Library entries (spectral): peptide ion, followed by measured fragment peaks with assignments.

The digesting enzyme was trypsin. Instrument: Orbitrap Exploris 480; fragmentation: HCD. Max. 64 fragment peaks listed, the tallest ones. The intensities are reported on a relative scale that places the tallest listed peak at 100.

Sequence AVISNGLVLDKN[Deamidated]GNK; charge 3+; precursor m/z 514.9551
102.05=4%
110.07=4%
120.08=31%
129.10=28% y1-H2O
130.09=7% y1-NH3
136.08=100%
143.12=41% a2
147.11=15% y1
171.11=17% b2
173.13=4%
175.12=10%
183.11=6%
185.16=4%
197.13=6%
201.12=39%
203.10=5%
214.15=6%
217.14=4%
228.13=5%
229.12=9%
231.10=4%
244.09=4%
246.16=4%
258.14=6%
259.10=5% int SNG
261.16=4% y2
276.15=8%
283.14=51%
311.14=10%
318.18=4% y3
372.18=6%
387.19=5%
433.20=7% y4
485.25=4%
505.79=9%
506.30=5%
508.93=4%
518.28=8%
529.79=5% y10^2+
550.81=4%
558.34=9%
561.30=4% y5
586.82=6% y11^2+
630.33=14% y12^2+
647.33=8%
648.83=4%
649.33=5%
657.88=5%
676.32=5% y6
686.88=11% y13^2+
687.38=14% y13^2+ iso1
718.36=53%
787.44=10%
789.41=11% y7
802.40=32%
838.45=7%
865.43=21%
888.48=10% y8
889.49=4%
969.48=4%
970.48=6%
971.49=7%
972.48=4%
1058.57=4% y10
Probability: 98%